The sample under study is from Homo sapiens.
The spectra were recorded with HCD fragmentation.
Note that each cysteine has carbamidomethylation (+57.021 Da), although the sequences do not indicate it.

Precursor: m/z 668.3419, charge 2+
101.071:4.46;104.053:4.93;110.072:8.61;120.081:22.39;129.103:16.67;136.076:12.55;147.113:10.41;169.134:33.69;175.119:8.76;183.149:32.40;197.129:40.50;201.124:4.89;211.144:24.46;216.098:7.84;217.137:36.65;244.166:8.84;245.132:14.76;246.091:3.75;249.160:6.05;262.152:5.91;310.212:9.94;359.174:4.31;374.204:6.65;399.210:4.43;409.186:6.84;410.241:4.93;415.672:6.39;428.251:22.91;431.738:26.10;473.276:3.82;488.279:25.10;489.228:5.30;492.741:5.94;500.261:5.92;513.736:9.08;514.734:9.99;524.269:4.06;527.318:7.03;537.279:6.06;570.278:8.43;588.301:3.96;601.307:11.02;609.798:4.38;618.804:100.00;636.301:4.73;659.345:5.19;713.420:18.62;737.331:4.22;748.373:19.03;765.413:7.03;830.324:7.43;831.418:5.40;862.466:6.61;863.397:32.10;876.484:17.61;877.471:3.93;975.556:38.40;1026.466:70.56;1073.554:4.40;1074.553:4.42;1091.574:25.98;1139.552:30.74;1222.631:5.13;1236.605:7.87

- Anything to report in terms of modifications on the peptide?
  No, none.

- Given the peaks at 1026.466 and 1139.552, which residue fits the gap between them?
  The residue mass of leucine or isoleucine (L/I) is 113.084, which matches the gap of 113.086.

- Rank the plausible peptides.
    VPIYDFTTHSR (confident)

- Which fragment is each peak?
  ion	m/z
imm(H)	110.072
imm(F)	120.081
imm(Y)	136.076
a2	169.134
y1	175.119
internal PI-CO	183.149
b2	197.129
internal PI	211.144
y2	262.152
b3	310.212
y3	399.210
b4	473.276
y4	500.261
y8(2+)	513.736
y9(2+)	570.278
b5	588.301
y5	601.307
y10-H2O(2+)	609.798
y10(2+)	618.804
internal PIYDF	636.301
y6	748.373
y7	863.397
y8	1026.466
y9	1139.552
y10	1236.605

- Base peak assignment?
  You are looking at y10(2+) at m/z 618.804, which corresponds to the last 10 residues (PIYDFTTHSR), charge 2+.

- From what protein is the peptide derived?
  Uridine-cytidine kinase-like 1 (UCKL1, Q9NWZ5), residues 180 to 190.

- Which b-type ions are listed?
  b2, b3, b4 and b5.

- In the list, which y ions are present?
  y1, y2, y3, y4, y5, y6, y7, y8, y9 and y10.